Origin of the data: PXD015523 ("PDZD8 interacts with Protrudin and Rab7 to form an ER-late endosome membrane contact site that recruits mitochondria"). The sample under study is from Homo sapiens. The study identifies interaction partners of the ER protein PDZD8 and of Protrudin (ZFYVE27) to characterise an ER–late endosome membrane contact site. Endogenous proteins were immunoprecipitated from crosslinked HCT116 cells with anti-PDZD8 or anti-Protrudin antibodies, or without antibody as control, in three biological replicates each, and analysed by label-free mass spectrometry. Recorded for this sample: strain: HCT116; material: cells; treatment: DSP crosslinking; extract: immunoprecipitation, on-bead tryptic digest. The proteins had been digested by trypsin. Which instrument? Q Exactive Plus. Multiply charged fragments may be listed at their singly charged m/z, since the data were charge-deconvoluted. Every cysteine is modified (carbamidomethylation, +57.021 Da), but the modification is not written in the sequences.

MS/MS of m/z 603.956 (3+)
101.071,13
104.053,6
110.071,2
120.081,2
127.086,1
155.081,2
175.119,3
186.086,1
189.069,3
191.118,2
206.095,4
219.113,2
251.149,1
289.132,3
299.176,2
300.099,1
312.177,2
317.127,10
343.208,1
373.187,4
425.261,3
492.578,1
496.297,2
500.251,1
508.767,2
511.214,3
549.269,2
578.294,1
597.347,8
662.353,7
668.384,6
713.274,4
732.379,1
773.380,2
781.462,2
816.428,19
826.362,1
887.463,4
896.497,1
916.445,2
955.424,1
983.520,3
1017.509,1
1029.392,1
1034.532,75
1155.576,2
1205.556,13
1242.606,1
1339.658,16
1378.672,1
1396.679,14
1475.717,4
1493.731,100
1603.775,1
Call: MGQPGPSGDSDLATALHR (prob. 99%)
Mods: none
Elemental formula: C74H120N24O27S
Share of listed intensity explained: 59%
Cleavages seen: 15 of 17
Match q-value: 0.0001
Source protein: Trafficking kinesin-binding protein 2 (TRAK2, O60296)
Location: 471-488
Neutral mass: 1808.846 Da
Labelled peaks: 101.07 immonium Q, 104.05 immonium M, 110.07 immonium H, 127.09 PG-CO internal, 155.08 PG internal, 175.12 y1, 186.09 GQ internal, 189.07 b2, 251.15 LH internal, 289.13 a3, 299.18 y5²⁺, 300.10 b3-NH3, 312.18 y2, 317.13 b3, 425.26 y3, 496.30 y4, 511.21 PGPSGD internal, 578.29 y11²⁺, 597.35 y5, 668.38 y6, 781.46 y7, 896.50 y8, 983.52 y9, 1029.39 b11, 1155.58 y11, 1242.61 y12, 1339.66 y13, 1378.67 y14-H2O, 1396.68 y14, 1475.72 y15-H2O, 1493.73 y15, 1603.78 y16-H2O